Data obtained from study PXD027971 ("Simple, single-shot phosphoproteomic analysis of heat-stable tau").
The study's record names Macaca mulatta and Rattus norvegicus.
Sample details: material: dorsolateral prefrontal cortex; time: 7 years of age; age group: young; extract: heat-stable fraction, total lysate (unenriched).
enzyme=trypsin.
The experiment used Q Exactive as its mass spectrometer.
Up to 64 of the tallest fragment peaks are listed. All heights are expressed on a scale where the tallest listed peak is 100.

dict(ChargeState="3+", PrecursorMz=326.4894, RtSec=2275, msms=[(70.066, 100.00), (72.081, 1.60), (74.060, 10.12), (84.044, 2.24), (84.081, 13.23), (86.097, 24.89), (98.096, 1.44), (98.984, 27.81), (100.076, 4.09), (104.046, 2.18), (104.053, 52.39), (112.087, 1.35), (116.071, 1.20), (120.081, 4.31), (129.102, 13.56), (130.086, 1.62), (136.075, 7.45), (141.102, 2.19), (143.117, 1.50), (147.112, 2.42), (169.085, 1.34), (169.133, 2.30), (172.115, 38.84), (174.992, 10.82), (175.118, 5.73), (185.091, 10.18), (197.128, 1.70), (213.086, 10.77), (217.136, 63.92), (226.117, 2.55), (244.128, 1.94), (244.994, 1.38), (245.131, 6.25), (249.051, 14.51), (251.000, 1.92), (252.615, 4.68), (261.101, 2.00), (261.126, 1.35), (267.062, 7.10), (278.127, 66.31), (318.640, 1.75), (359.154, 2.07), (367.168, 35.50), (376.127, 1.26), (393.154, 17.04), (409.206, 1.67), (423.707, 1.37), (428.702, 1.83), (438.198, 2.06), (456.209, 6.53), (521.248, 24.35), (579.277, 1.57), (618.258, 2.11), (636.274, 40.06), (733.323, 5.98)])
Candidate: MLPDKDCR (prob. 99%)
Intensity explained: 74% | Bond coverage: 7 of 7 | Residues whose order the peaks leave open: none
Marked peaks: y(1) = 175.12, y(2) = 278.13, y(3) = 393.15, y(4) = 521.25, y(4)++ = 261.13, y(5) = 636.27, y(5)++ = 318.64, y(6) = 733.32, y(6)++ = 367.17, y(7)++ = 423.71, b(2) = 245.13, y(2)-NH3 = 261.10, y(3)-NH3 = 376.13, y(4)-NH3++ = 252.62, y(5)-H2O = 618.26, a(2) = 217.14, internal PD-CO = 185.09, internal PD = 213.09, internal DK = 244.13, internal DKD = 359.15, internal PDKD = 456.21, P immonium = 70.07, K-NH3 immonium = 84.08, L/I immonium = 86.10, M immonium = 104.05, R-NH3 immonium = 112.09